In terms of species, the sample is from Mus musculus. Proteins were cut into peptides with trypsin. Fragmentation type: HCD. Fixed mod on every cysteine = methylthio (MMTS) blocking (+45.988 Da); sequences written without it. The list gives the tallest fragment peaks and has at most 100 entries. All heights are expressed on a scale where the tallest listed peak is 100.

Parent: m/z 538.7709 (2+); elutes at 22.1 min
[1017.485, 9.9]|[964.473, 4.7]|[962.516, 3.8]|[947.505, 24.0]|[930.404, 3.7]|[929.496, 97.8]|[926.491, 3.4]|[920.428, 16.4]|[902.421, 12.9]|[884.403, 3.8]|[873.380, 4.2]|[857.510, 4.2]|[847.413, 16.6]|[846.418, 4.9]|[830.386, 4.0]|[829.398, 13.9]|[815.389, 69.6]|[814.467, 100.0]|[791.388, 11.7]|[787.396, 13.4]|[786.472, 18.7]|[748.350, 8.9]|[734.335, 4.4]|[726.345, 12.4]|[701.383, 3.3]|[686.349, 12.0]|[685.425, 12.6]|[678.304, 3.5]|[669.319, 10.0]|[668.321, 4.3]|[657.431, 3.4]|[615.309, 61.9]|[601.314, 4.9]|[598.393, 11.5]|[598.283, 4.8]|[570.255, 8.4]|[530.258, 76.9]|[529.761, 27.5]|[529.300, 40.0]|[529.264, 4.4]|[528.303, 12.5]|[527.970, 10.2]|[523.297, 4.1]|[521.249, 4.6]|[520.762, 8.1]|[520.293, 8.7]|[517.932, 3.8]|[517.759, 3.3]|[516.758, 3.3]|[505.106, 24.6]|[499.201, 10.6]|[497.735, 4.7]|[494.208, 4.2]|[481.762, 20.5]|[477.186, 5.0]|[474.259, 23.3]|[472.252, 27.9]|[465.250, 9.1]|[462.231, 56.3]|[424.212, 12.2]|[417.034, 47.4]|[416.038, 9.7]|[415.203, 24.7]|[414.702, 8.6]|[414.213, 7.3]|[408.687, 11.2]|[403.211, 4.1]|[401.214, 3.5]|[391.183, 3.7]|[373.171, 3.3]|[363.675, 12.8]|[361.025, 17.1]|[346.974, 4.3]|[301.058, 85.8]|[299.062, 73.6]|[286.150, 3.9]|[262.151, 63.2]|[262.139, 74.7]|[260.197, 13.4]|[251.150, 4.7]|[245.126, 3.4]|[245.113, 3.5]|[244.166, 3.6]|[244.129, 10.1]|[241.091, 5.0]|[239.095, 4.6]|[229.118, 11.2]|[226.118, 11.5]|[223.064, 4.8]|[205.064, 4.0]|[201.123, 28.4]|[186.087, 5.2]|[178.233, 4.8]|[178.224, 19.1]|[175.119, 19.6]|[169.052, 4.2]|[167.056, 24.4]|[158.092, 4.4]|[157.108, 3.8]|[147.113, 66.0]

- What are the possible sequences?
  RELTDAESR [almost certain]

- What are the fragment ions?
  * 175.119 = y1
* 262.151 = y2
* 462.231 = y4
* 678.304 = y6
* 791.388 = y7
* 920.428 = y8
* 286.150 = b2
* 615.309 = b5
* 686.349 = b6
* 815.389 = b7
* 902.421 = b8
* 157.108 = y1-H2O
* 158.092 = y1-NH3
* 245.126 = y2-NH3
* 598.283 = b5-NH3
* 669.319 = b6-NH3
* 884.403 = b8-H2O
* 787.396 = a7
* 529.761 = p-H2O^2
* 530.258 = p-NH3^2

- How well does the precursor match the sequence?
  Error +1.3 ppm vs. calculated m/z 538.7702.

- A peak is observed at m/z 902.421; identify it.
  m/z 902.421 is labelled b8, which refers to the first 8 residues (RELTDAES), charge 1+.

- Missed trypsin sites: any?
  The missed-cleavage count is 1, with no cut after R1.